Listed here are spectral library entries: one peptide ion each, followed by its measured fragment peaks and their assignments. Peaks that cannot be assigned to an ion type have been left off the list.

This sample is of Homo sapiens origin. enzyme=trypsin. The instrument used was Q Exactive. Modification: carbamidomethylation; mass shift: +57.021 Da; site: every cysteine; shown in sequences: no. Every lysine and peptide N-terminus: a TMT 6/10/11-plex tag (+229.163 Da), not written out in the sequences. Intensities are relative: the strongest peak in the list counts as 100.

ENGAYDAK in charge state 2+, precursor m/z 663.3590
(230.170, 100) = tag ion
(331.218, 20) = a1
(359.212, 24) = b1
(376.275, 33) = y1
(445.260, 4) = a2
(447.313, 68) = y2
(473.254, 14) = b2
(530.276, 14) = b3
(562.339, 16) = y3
(573.318, 14) = a4
(601.312, 20) = b4
(654.352, 7) = precursor-H2O^2+
(654.846, 14) = precursor-NH3^2+
(725.401, 14) = y4
(736.381, 8) = a5
(764.374, 13) = b5
(796.438, 4) = y5
(853.461, 13) = y6
(862.375, 6) = b6-NH3
(879.401, 73) = b6
(950.446, 10) = b7
(967.496, 15) = y7
Certainty: very strong, 99%

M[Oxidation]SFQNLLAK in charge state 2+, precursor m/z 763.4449
(120.081, 17) = imm F
(230.170, 100) = tag ion
(376.276, 54) = y1
(400.240, 10) = b2-CH4SO
(447.313, 32) = y2
(547.308, 9) = b3-CH4SO
(560.397, 20) = y3
(673.477, 9) = y4
(675.366, 12) = b4-CH4SO
(787.526, 9) = y5
(789.411, 25) = b5-CH4SO
(902.494, 18) = b6-CH4SO
(915.582, 6) = y6
(1015.578, 18) = b7-CH4SO
(1062.659, 10) = y7
(1086.613, 7) = b8-CH4SO
(1149.691, 9) = y8
Certainty: very strong, 99%

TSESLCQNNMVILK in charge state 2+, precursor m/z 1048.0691
(133.043, 9) = imm C(cam)
(229.093, 5) = int. NN
(230.170, 100) = tag ion
(289.096, 8) = int. CQ
(303.223, 14) = a1
(331.218, 22) = b1
(360.133, 5) = int. NNM
(376.275, 54) = y1
(390.254, 6) = a2
(418.250, 17) = b2
(489.360, 37) = y2
(517.181, 6) = int. CQNN
(519.297, 21) = a3
(547.292, 43) = b3
(602.443, 24) = y3
(606.329, 14) = a4
(616.312, 8) = b4-H2O
(634.324, 52) = b4
(701.512, 9) = y4
(719.413, 17) = a5
(729.397, 8) = b5-H2O
(747.407, 34) = b5
(832.550, 5) = y5
(879.442, 16) = a6
(907.438, 23) = b6
(1007.498, 5) = a7
(1035.495, 12) = b7
(1149.540, 13) = b8
(1246.558, 5) = b9-NH3
(1263.580, 15) = b9
Certainty: very strong, 99%

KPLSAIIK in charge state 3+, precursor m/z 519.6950
(230.170, 100) = tag ion
(298.176, 5) = int. PLS
(369.213, 9) = int. PLSA
(376.276, 38) = y1
(482.297, 6) = int. PLSAI
(489.360, 33) = y2
(559.433, 41) = a1
(587.428, 37) = b1
(602.444, 16) = y3
(673.480, 11) = y4
(760.512, 17) = y5
(769.570, 17) = a3
(797.565, 13) = b3
(856.601, 10) = a4
(873.597, 5) = y6
(884.597, 30) = b4
(927.638, 24) = a5
(955.633, 41) = b5
(970.649, 35) = y7
(1040.722, 12) = a6
(1068.717, 25) = b6
(1181.799, 5) = b7
Certainty: very strong, 99%

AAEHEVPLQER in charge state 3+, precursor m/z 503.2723
(102.055, 9) = imm E
(110.071, 67) = imm H
(158.092, 5) = y1-NH3
(175.119, 18) = y1
(183.149, 11) = int. PL-CO
(211.144, 5) = int. PL
(230.170, 9) = tag ion
(267.109, 3) = int. EH
(301.207, 6) = b1
(304.161, 3) = y2
(310.672, 3) = b4-H2O^2+
(339.203, 8) = int. PLQ
(344.249, 3) = a2
(372.244, 15) = b2
(415.194, 5) = y3-NH3
(432.220, 8) = y3
(468.245, 4) = int. PLQE
(473.292, 13) = a3
(501.287, 100) = b3
(545.304, 12) = y4
(610.351, 19) = a4
(625.330, 8) = y5-NH3
(638.346, 83) = b4
(642.357, 71) = y5
(739.394, 13) = a5
(741.425, 12) = y6
(767.389, 36) = b5
(866.456, 4) = b6
(870.467, 8) = y7
Certainty: very strong, 99%